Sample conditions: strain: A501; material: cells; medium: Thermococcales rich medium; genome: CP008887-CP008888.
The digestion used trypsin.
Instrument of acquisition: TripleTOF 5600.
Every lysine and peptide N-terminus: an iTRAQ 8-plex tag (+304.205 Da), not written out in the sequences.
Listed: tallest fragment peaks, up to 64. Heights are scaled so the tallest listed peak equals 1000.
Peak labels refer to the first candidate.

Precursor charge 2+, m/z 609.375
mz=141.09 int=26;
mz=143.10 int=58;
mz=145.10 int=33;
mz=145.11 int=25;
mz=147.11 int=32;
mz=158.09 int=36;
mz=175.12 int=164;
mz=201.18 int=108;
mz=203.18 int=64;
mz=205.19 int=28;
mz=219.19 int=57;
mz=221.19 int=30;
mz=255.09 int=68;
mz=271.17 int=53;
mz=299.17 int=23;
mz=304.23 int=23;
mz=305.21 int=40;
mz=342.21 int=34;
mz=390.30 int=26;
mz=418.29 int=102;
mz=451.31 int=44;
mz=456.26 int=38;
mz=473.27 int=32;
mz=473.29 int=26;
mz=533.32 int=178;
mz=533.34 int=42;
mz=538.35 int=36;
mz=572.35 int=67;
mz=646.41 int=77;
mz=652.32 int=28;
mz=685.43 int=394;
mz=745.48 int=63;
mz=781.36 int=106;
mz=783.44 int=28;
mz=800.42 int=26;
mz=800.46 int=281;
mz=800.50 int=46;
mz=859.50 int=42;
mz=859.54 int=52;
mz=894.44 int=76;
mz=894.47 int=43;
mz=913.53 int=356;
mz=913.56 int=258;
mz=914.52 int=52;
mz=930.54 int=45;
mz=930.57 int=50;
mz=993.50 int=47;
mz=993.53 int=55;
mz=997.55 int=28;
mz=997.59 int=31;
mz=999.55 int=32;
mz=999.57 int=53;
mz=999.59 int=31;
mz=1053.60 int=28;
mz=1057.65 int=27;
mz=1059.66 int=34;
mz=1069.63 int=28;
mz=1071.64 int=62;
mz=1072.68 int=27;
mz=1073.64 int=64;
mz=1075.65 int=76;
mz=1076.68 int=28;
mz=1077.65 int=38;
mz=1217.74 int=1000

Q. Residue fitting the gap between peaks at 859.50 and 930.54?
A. The match is alanine (A): gap 71.04, residue mass 71.04.

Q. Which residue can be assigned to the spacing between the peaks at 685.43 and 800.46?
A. A residue mass of 115.03, that of aspartate (D), matches the observed gap of 115.03.

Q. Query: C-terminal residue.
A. Arginine [R].

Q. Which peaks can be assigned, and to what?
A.
- y1, 175.12
- y4, 473.27
- y5, 572.35
- y6, 685.43
- y7, 800.46
- b1, 418.29
- b2, 533.32
- b3, 646.41
- b4, 745.48
- b5, 859.50
- b6, 930.54
- y1-17, 158.09
- y2-17, 271.17
- y3-17, 342.21
- y4-17, 456.26
- y7-17, 783.44
- b6-17, 913.53
- a1, 390.30
- prec, 1217.74

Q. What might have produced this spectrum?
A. LDLVNALR 0.99

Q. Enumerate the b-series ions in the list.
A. b1, b2, b3, b4, b5 and b6.